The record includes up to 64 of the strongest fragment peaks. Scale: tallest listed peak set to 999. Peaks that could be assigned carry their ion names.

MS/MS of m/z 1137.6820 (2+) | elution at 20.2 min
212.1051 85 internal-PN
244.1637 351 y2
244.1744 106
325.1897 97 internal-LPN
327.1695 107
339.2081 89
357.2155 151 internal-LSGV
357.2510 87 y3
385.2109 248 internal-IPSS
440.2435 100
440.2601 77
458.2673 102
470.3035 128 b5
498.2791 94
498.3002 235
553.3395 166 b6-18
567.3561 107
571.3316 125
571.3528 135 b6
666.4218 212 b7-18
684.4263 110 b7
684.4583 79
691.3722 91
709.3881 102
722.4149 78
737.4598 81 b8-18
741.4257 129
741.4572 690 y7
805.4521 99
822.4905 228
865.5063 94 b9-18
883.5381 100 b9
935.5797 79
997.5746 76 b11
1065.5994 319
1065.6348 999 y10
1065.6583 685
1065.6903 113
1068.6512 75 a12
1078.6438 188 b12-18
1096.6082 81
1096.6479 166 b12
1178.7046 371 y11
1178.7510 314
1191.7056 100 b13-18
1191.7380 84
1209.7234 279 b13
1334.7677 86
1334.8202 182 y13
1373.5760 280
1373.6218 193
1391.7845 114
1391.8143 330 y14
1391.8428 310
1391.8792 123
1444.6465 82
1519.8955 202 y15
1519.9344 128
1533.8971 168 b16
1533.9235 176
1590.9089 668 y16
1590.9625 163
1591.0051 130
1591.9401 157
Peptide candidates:
- LLSGVTIAQGGVLPNIPSSLIPK (very high)
Molecular formula: C104H180N26O30
Calculated mass: 2273.3359 Da
Error: +6.0 ppm
Intensity explained: 54%
Bonds covered: 12 of 22
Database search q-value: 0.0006
Measured neutral mass: 2273.349 Da
Order taken from the database: L1-V5, P14-I16, P17-L20, P22-K23

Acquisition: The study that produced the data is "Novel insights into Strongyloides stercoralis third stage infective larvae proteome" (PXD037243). Sampled organism(s): Strongyloides stercoralis. Proteolysis was carried out with trypsin. Recorded on TripleTOF 5600.